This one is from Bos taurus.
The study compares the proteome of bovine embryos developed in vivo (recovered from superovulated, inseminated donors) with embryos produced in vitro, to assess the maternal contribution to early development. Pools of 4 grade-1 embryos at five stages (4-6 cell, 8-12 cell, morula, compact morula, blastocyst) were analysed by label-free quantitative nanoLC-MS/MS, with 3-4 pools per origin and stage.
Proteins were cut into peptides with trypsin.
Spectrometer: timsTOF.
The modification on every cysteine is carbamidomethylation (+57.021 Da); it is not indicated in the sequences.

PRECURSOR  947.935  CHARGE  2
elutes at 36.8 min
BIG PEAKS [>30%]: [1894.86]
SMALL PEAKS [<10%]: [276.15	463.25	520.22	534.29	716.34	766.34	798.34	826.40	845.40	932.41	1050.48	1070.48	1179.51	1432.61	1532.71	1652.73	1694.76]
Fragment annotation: 276.15 -> y2; 463.25 -> b4; 520.22 -> y4; 534.29 -> b5; 716.34 -> y6; 766.34 -> y13(2+); 826.40 -> b7; 845.40 -> y7; 932.41 -> y8; 1050.48 -> b9; 1179.51 -> b10; 1432.61 -> y12; 1694.76 -> y14; 1894.86 -> p
Proposed peptide: SLYVAEYHSEPVEDEK, probability 0.99
Mods: none
Bonds covered: 10 of 15
Protein: Probable ATP-dependent RNA helicase DDX6 (DDX6, E1BDM8)
Species: Bos taurus
Precursor neutral mass: 1893.855 Da
Stretches of unproven order: S1-L2, E6-Y7, P11-V12, E13-D14, E15-K16